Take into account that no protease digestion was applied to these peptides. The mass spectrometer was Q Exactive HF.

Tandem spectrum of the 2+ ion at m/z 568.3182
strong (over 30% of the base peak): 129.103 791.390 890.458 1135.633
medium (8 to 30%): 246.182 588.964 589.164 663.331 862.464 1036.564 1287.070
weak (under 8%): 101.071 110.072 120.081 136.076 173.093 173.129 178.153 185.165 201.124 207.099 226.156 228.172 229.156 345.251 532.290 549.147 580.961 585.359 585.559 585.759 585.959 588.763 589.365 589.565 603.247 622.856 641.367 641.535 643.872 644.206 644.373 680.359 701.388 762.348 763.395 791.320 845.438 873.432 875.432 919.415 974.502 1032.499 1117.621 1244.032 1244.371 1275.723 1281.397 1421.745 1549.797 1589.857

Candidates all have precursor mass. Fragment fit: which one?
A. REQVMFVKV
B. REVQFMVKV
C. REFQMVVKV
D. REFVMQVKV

REFVMQVKV (D). b and y ions with a match: 4 for A, 4 for B, 4 for C and 6 for D.

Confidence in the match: near certain
Annotation:
imm(Q): 101.071
imm(F): 120.081
y_2-H2O: 228.172
y_2-NH3: 229.156
y_2: 246.182
y_3: 345.251
b_4: 532.290
b_5: 663.331
a_6: 763.395
b_6: 791.390
a_7: 862.464
b_7-NH3: 873.432
b_7: 890.458
precursor: 1135.633